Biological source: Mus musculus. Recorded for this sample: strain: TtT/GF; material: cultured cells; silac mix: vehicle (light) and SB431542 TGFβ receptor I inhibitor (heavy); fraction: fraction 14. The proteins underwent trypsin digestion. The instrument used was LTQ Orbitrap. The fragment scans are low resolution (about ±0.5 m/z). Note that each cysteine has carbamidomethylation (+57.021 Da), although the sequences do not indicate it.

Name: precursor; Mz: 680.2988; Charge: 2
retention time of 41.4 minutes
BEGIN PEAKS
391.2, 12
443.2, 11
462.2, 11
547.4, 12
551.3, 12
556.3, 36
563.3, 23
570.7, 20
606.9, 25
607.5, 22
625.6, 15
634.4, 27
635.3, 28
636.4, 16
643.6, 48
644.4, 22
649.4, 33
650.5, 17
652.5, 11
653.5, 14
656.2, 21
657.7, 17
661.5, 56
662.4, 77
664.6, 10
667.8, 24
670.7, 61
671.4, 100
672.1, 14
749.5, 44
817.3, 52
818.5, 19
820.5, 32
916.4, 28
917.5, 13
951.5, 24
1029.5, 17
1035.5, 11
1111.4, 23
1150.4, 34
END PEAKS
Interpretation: FTCMAWTHDGK(+6)
Reliability: 0.99
Mods: a heavy SILAC label on K11; Formula: C53[13C]6H84N16O17S2; Precursor error: -0.9 ppm; Cleavages seen: 9 of 10; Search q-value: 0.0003; Protein: Prolyl endopeptidase (Prep, Q9QUR6); Residues: 173-183; Taxon: Mus musculus
Fragment annotation:
- 391.2: b3-18
- 462.2: y4
- 556.3: y9^2
- 563.3: y5
- 606.9: y10^2
- 671.4: precursor-18^2
- 672.1: precursor-17^2
- 749.5: y6
- 820.5: y7
- 951.5: y8
- 1035.5: b8
- 1111.4: y9
- 1150.4: b9